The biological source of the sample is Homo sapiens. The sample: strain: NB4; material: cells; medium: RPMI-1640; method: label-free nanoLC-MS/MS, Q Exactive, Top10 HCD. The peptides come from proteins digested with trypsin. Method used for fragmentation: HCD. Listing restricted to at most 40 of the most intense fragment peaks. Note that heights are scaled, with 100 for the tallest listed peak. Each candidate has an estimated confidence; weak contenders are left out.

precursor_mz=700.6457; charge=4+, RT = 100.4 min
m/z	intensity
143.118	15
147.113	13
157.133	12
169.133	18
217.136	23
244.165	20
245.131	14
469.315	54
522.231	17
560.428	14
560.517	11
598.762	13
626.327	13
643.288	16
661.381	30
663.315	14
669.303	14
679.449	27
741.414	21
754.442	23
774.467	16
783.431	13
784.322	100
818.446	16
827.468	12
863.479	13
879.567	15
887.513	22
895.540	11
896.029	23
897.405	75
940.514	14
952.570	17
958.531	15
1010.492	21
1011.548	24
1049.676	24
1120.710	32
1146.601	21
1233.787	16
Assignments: 784.322 -> b6; 897.405 -> b7; 469.315 -> y4; 1120.710 -> y11; 679.449 -> y6; 1049.676 -> y10; 1010.492 -> b8; 522.231 -> b4; 1233.787 -> y12; 879.567 -> y8; 663.315 -> b11^2+; 669.303 -> b5; 147.113 -> y1; 827.468 -> y23^3+; 895.540 -> y17^2+
First choice: RYSDFDLLNNSLQIAGLSLPLPPKK
Match confidence: 0.90
Modified residues: none
Elemental formula: C128H207N33O37
Monoisotopic mass: 2798.5331 Da
Precursor error: +7.4 ppm
Bonds covered: 14 of 24
Precursor neutral mass: 2798.554 Da
Order not shown by the fragments: R1-Y2, S3-D4, N9-S11, L12-Q13, G16-L17, S18-L19, P20-L21, P22-K24